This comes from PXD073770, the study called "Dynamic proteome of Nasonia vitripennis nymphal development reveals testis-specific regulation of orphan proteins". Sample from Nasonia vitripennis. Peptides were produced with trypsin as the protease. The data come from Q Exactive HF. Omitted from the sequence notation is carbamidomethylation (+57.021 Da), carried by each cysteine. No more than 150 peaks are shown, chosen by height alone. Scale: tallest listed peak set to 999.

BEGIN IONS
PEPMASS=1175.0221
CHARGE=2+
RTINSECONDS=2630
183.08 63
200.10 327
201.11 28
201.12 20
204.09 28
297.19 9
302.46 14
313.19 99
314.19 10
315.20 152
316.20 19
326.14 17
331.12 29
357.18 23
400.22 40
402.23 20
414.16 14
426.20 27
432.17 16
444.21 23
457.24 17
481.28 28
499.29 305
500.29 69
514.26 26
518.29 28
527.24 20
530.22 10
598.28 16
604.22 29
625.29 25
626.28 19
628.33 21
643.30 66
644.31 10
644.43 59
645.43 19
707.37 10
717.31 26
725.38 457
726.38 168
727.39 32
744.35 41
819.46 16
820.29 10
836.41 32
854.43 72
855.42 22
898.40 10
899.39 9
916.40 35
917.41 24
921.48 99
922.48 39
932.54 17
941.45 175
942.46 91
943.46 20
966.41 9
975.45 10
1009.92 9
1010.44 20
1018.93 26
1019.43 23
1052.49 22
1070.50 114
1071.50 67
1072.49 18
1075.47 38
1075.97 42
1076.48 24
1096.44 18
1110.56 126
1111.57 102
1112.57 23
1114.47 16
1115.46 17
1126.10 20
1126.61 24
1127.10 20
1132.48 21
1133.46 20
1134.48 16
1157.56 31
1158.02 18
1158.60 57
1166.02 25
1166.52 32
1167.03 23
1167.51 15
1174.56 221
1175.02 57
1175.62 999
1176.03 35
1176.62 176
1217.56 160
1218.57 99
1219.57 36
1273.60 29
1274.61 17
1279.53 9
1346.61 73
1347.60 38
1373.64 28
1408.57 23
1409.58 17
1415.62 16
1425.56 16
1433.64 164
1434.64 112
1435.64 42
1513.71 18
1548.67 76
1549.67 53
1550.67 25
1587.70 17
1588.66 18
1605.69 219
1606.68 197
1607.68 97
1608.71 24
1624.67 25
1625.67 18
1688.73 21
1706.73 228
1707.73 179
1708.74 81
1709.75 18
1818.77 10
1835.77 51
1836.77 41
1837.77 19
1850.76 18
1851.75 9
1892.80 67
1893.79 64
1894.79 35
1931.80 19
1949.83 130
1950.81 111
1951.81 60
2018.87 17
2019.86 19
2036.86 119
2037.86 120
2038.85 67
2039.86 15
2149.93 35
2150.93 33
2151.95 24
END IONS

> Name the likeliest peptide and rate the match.
AQLSGGETGDSEFESEPEPSPAK
Confidence: secure, 99%
Close rivals: -

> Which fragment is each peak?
[(183.08, "b2-NH3+"), (200.10, "b2+"), (201.11, "b2+ 13C"), (201.12, "y2-NH3+"), (297.19, "y3-H2O+"), (313.19, "b3+"), (314.19, "b3+ 13C"), (315.20, "y3+"), (316.20, "y3+ 13C"), (331.12, "internal-SGGE"), (400.22, "b4+"), (402.23, "y4+"), (457.24, "b5+"), (481.28, "y5-H2O+"), (499.29, "y5+"), (500.29, "y5+ 13C"), (514.26, "b6+"), (625.29, "b7-H2O+"), (626.28, "b7-NH3+"), (628.33, "y6+"), (643.30, "b7+"), (644.31, "b7+ 13C"), (707.37, "y7-H2O+"), (725.38, "y7+"), (726.38, "y7+ 13C"), (727.39, "y7+ 13C2"), (744.35, "b8+"), (836.41, "y8-H2O+"), (854.43, "y8+"), (855.42, "y8+ 13C"), (916.40, "b10+"), (941.45, "y9+"), (942.46, "y9+ 13C"), (943.46, "y9+ 13C2"), (966.41, "y19-H2O++"), (1009.92, "y20-H2O++"), (1018.93, "y20++"), (1019.43, "y20++ 13C"), (1052.49, "y10-H2O+"), (1070.50, "y10+"), (1071.50, "y10+ 13C"), (1075.47, "y21++"), (1075.97, "y21++ 13C"), (1114.47, "b12-H2O+"), (1115.46, "b12-H2O+ 13C"), (1132.48, "b12+"), (1166.02, "precursor-H2O++"), (1166.52, "precursor-H2O++ 13C"), (1167.03, "precursor-H2O++ 13C2"), (1175.02, "precursor++"), (1217.56, "y11+"), (1218.57, "y11+ 13C"), (1219.57, "y11+ 13C2"), (1279.53, "b13+"), (1346.61, "y12+"), (1347.60, "y12+ 13C"), (1408.57, "b14+"), (1409.58, "b14+ 13C"), (1415.62, "y13-H2O+"), (1433.64, "y13+"), (1434.64, "y13+ 13C"), (1435.64, "y13+ 13C2"), (1548.67, "y14+"), (1549.67, "y14+ 13C"), (1550.67, "y14+ 13C2"), (1588.66, "y15-NH3+"), (1605.69, "y15+"), (1606.68, "y15+ 13C"), (1607.68, "y15+ 13C2"), (1624.67, "b16+"), (1625.67, "b16+ 13C"), (1688.73, "y16-H2O+"), (1706.73, "y16+"), (1707.73, "y16+ 13C"), (1708.74, "y16+ 13C2"), (1709.75, "y16+ 13C3"), (1835.77, "y17+"), (1836.77, "y17+ 13C"), (1837.77, "y17+ 13C2"), (1850.76, "b18+"), (1851.75, "b18+ 13C"), (1892.80, "y18+"), (1893.79, "y18+ 13C"), (1894.79, "y18+ 13C2"), (1931.80, "y19-H2O+"), (1949.83, "y19+"), (2036.86, "y20+"), (2037.86, "y20+ 13C"), (2038.85, "y20+ 13C2"), (2039.86, "y20+ 13C3"), (2149.93, "y21+"), (2150.93, "y21+ 13C")]

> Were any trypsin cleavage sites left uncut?
None were missed.

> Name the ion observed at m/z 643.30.
For m/z 643.30, the assignment is b7+: the first 7 residues (AQLSGGE), charge 1+.

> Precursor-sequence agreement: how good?
m/z (calc) = 1175.0219; error = +0.2 ppm.